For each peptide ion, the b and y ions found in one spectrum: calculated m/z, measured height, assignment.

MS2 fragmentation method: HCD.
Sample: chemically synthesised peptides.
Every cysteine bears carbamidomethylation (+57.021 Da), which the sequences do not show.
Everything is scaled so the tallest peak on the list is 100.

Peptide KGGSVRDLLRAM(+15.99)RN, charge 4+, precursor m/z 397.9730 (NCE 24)
133.061 [3] (y1)
289.162 [1] (y2)
293.177 [1] (b6²⁺)
350.690 [1] (b7²⁺)
388.713 [1] (y6²⁺)
407.233 [1] (b8²⁺)
429.246 [1] (b5)
445.255 [4] (y7²⁺)
449.582 [6] (y11³⁺)
463.775 [1] (b9²⁺)
468.589 [6] (y12³⁺)
487.597 [100] (y13³⁺)
502.769 [2] (y8²⁺)
507.234 [1] (y4)

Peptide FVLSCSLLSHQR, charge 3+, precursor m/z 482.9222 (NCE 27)
175.119 [2] (y1)
220.622 [1] (y3²⁺)
247.144 [22] (b2)
264.138 [1] (y4²⁺)
303.178 [5] (y2)
320.680 [1] (y5²⁺)
360.228 [1] (b3)
377.222 [1] (y6²⁺)
420.738 [2] (y7²⁺)
440.236 [6] (y3)
447.260 [1] (b4)
500.753 [18] (y8²⁺)
527.268 [20] (y4)
544.269 [43] (y9²⁺)
600.811 [100] (y10²⁺)
640.353 [16] (y5)
650.346 [11] (y11²⁺)
694.323 [1] (b6)
753.437 [5] (y6)
807.407 [1] (b7)
840.469 [10] (y7)
1000.499 [4] (y8)
1087.531 [3] (y9)

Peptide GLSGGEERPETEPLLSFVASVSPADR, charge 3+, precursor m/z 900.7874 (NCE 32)
171.113 [8] (b2)
175.119 [29] (y1)
258.145 [4] (b3)
290.146 [2] (y2)
315.166 [1] (b4)
361.183 [1] (y3)
442.217 [1] (b9²⁺)
458.236 [33] (y4)
501.230 [1] (b6)
545.268 [65] (y5)
621.784 [5] (b12²⁺)
630.273 [2] (b7)
644.336 [27] (y6)
670.310 [17] (b13²⁺)
726.852 [20] (b14²⁺)
729.901 [1] (y14²⁺)
731.368 [67] (y7)
783.394 [12] (b15²⁺)
786.374 [9] (b8)
802.405 [100] (y8)
826.910 [11] (b16²⁺)
900.444 [6] (b17²⁺)
901.474 [54] (y9)
949.978 [3] (b18²⁺)
1012.469 [4] (b10)
1048.542 [17] (y10)
1100.566 [1] (y20²⁺)
1113.517 [4] (b11)
1135.574 [32] (y11)
1193.598 [1] (y22²⁺)
1222.109 [2] (y23²⁺)
1242.560 [35] (b12)
1248.658 [6] (y12)
1265.625 [5] (y24²⁺)
1361.742 [1] (y13)
1452.697 [11] (b14)
1565.781 [6] (b15)
1652.813 [3] (b16)
1799.881 [1] (b17)

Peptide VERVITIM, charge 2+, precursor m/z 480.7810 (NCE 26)
150.058 [100] (y1)
229.118 [2] (b2)
263.142 [29] (y2)
349.713 [12] (b6²⁺)
364.190 [5] (y3)
385.219 [3] (b3)
406.255 [2] (b7²⁺)
484.288 [3] (b4)
597.372 [26] (b5)
698.420 [87] (b6)
732.444 [4] (y6)
811.504 [80] (b7)
861.486 [2] (y7)

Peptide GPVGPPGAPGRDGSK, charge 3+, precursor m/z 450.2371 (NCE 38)
147.113 [8] (y1)
155.081 [100] (b2)
234.145 [1] (y2)
254.150 [7] (b3)
291.166 [5] (y3)
311.171 [6] (b4)
358.688 [9] (y7²⁺)
394.206 [3] (y8²⁺)
406.193 [1] (y4)
408.224 [2] (b5)
422.717 [2] (y9²⁺)
471.244 [25] (y10²⁺)
505.277 [1] (b6)
519.770 [20] (y11²⁺)
548.281 [3] (y12²⁺)
562.294 [3] (y5)
562.298 [3] (b7)
597.815 [1] (y13²⁺)
619.316 [3] (y6)
716.369 [50] (y7)
787.406 [8] (y8)
787.410 [8] (b10)
844.427 [26] (y9)
941.480 [80] (y10)

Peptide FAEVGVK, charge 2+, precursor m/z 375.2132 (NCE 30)
147.113 [34] (y1)
219.113 [26] (b2)
246.181 [11] (y2)
303.203 [37] (y3)
348.155 [5] (b3)
402.271 [38] (y4)
531.314 [54] (y5)
602.351 [100] (y6)

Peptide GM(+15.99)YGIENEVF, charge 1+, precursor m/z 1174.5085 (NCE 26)
166.086 [1] (y1)
205.064 [8] (b2)
265.155 [3] (y2)
368.127 [10] (b3)
394.197 [2] (y3)
425.149 [31] (b4)
508.240 [4] (y4)
538.233 [53] (b5)
637.283 [17] (y5)
667.276 [57] (b6)
750.367 [2] (y6)
781.319 [24] (b7)
807.388 [7] (y7)
910.361 [100] (b8)
970.452 [30] (y8)
1009.430 [97] (b9)
1117.487 [1] (y9)

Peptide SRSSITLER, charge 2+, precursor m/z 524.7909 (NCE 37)
175.119 [100] (y1)
244.140 [8] (b2)
304.162 [5] (y2)
316.672 [2] (b6²⁺)
331.172 [3] (b3)
417.246 [7] (y3)
418.204 [3] (b4)
481.275 [6] (y8²⁺)
518.293 [24] (y4)
531.289 [12] (b5)
631.377 [14] (y5)
632.336 [28] (b6)
718.409 [28] (y6)
745.420 [18] (b7)
805.441 [63] (y7)
874.463 [22] (b8)

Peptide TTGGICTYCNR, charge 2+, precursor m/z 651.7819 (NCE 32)
175.119 [8] (y1)
203.103 [16] (b2)
289.162 [5] (y2)
317.146 [15] (b4)
430.230 [3] (b5)
437.171 [7] (y6²⁺)
449.193 [14] (y3)
493.713 [1] (y7²⁺)
550.734 [1] (y9²⁺)
601.258 [1] (y10²⁺)
612.256 [21] (y4)
713.304 [38] (y5)
873.334 [100] (y6)
986.418 [11] (y7)
1043.440 [19] (y8)
1100.461 [62] (y9)
1201.509 [1] (y10)